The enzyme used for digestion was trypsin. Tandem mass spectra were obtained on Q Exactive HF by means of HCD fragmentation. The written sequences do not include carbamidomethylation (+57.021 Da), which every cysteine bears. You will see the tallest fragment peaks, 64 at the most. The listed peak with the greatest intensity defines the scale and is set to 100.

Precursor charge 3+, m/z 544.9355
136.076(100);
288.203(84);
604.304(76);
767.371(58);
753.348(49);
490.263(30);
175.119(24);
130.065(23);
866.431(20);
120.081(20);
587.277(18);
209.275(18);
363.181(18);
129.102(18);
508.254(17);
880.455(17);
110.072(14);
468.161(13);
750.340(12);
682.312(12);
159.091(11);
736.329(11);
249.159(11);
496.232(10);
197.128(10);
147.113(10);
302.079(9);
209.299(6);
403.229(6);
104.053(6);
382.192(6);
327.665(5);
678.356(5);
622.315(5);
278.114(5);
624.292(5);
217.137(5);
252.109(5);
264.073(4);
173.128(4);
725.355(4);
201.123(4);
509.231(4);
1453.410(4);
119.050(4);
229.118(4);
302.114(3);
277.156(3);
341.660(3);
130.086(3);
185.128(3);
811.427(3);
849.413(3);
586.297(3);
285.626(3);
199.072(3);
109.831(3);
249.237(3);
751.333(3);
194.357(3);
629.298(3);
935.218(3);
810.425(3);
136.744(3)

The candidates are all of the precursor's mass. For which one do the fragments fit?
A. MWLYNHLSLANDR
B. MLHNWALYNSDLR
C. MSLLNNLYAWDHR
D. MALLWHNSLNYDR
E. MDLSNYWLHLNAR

B, MLHNWALYNSDLR.

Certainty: secure
Peak identities: {"104.053": "immonium M", "110.072": "immonium H", "136.076": "immonium Y", "159.091": "immonium W", "175.119": "y1", "185.128": "internal AL", "201.123": "internal DL-CO", "217.137": "a2", "229.118": "internal DL", "249.159": "internal LY-CO", "252.109": "internal HN", "277.156": "internal LY", "278.114": "internal YN", "288.203": "y2", "341.660": "b5++", "382.192": "b3", "403.229": "y3", "490.263": "y4", "496.232": "b4", "586.297": "y5-H2O", "587.277": "y5-NH3", "604.304": "y5", "682.312": "b5", "725.355": "a6", "736.329": "b6-NH3", "750.340": "y6-NH3", "753.348": "b6", "767.371": "y6", "849.413": "b7-NH3", "866.431": "b7", "880.455": "y7"}